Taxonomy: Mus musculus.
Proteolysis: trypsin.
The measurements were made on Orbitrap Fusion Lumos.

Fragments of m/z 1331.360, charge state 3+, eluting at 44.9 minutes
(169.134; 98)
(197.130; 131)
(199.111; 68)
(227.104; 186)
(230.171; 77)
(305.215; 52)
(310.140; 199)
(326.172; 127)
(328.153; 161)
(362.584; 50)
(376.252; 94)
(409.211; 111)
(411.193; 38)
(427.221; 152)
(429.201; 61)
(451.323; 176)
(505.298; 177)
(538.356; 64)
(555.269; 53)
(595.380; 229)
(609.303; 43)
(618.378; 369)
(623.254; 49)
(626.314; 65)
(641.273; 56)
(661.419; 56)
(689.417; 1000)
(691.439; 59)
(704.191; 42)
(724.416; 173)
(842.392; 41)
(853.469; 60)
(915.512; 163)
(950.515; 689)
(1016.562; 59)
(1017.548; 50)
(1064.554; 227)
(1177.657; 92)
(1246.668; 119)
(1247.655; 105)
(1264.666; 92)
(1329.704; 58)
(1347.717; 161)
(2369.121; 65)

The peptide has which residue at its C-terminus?
Lysine, K.

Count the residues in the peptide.
The peptide is 32 residues long.

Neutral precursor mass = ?
Mass (neutral) 3991.058 Da, computed as (m/z − 1.00728) × 3.

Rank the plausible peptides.
(+304.21)-AELAPETTETPVETPETVQATDLSLNPEEGSK(+304.21)
ID confidence: confident, 99%

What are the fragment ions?
y1 +K(+304.21) at 451.323, y2 +S at 538.356, y3 +G at 595.380, y4 +E at 724.416, y5 +E at 853.469, y6 +P at 950.515, y7 +N at 1064.554, y8 +L at 1177.657, y9 +S at 1264.666, b1 +(+304.21)-A at 376.252, b2 +E at 505.298, b3 +L at 618.378, b4 +A at 689.417, b6 +PE at 915.512, b7 +T at 1016.562, b9 +TE at 1246.668, b10 +T at 1347.717, y9-NH3 at 1247.655, b10-H2O at 1329.704, a4 at 661.419, internal PV-CO at 169.134, internal PV at 197.130, internal TP at 199.111, internal PE at 227.104, internal PET-H2O at 310.140, internal PVE at 326.172, internal PET at 328.153, internal ETPV at 427.221, internal PETT at 429.201, internal PETVQA at 626.314, whole tag at 305.215

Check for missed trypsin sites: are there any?
None.

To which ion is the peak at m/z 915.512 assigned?
Assignment for m/z 915.512: b6, i.e. the first 6 residues (AELAPE), charge 1+.